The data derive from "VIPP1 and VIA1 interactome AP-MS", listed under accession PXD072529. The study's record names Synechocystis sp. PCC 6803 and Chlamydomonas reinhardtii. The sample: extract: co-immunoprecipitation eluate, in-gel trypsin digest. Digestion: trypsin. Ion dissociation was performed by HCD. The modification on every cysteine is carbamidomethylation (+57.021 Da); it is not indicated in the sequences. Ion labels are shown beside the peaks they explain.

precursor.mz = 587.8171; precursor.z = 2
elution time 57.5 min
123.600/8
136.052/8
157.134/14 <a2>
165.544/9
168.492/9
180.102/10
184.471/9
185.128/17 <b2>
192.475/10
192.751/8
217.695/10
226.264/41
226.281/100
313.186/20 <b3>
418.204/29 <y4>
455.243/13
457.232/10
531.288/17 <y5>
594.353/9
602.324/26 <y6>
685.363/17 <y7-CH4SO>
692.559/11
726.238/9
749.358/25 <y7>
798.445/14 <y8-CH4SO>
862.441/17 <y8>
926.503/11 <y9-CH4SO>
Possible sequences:
* IAQLM[Oxidation]ALGADR (0.99)
PTMs: oxidation on M5
Elemental formula: C49H87N15O16S
Intensity explained: 43%
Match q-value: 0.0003
Organism: Chlamydomonas reinhardtii
Measured neutral mass: 1173.620 Da